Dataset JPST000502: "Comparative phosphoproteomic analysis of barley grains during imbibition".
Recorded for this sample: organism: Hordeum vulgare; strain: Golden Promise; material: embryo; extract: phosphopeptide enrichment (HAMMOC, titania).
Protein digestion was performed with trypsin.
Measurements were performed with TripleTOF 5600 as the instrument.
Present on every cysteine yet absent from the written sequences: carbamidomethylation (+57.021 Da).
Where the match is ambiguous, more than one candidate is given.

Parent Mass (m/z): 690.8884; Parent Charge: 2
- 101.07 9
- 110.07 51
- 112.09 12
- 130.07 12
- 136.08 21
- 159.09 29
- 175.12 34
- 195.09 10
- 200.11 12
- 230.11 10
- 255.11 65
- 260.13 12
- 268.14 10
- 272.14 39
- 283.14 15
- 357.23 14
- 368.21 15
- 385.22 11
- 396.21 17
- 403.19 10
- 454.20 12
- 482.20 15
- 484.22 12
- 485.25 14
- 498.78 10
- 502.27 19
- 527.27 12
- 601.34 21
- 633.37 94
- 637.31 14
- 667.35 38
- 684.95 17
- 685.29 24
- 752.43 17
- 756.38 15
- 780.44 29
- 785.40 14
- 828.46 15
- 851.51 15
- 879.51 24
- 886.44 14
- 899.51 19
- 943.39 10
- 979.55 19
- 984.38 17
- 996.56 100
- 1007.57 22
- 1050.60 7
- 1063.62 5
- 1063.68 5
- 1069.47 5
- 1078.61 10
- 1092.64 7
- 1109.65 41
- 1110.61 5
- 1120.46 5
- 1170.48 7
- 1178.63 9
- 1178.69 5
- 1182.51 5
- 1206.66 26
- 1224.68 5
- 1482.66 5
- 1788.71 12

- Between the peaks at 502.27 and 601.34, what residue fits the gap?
  Difference 99.07, in line with valine (V) (residue mass 99.07).

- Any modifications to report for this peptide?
  No modification to report.

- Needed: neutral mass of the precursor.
  Neutral mass: 1379.762 Da; formula: (m/z − 1.00728) × 2.

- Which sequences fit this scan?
  DRLPANLVQAQR, very high

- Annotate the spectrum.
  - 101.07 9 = immonium Q
- 110.07 51 = unknown
- 112.09 12 = immonium R-NH3
- 130.07 12 = unknown
- 136.08 21 = unknown
- 159.09 29 = unknown
- 175.12 34 = y1
- 195.09 10 = unknown
- 200.11 12 = unknown
- 230.11 10 = unknown
- 255.11 65 = b2-NH3
- 260.13 12 = unknown
- 268.14 10 = unknown
- 272.14 39 = b2
- 283.14 15 = unknown
- 357.23 14 = a3
- 368.21 15 = unknown
- 385.22 11 = b3
- 396.21 17 = unknown
- 403.19 10 = unknown
- 454.20 12 = unknown
- 482.20 15 = unknown
- 484.22 12 = unknown
- 485.25 14 = y4-NH3
- 498.78 10 = y9^2
- 502.27 19 = y4
- 527.27 12 = unknown
- 601.34 21 = y5
- 633.37 94 = y11^2
- 637.31 14 = unknown
- 667.35 38 = b6
- 684.95 17 = unknown
- 685.29 24 = unknown
- 752.43 17 = unknown
- 756.38 15 = unknown
- 780.44 29 = b7
- 785.40 14 = unknown
- 828.46 15 = y7
- 851.51 15 = a8
- 879.51 24 = b8
- 886.44 14 = unknown
- 899.51 19 = y8
- 943.39 10 = unknown
- 979.55 19 = unknown
- 984.38 17 = unknown
- 996.56 100 = y9
- 1007.57 22 = b9
- 1050.60 7 = unknown
- 1063.62 5 = unknown
- 1063.68 5 = unknown
- 1069.47 5 = unknown
- 1078.61 10 = b10
- 1092.64 7 = unknown
- 1109.65 41 = y10
- 1110.61 5 = unknown
- 1120.46 5 = unknown
- 1170.48 7 = unknown
- 1178.63 9 = unknown
- 1178.69 5 = unknown
- 1182.51 5 = unknown
- 1206.66 26 = b11
- 1224.68 5 = unknown
- 1482.66 5 = unknown
- 1788.71 12 = unknown

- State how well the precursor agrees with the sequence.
  Since the calculated m/z is 690.8889, the error works out to -0.8 ppm.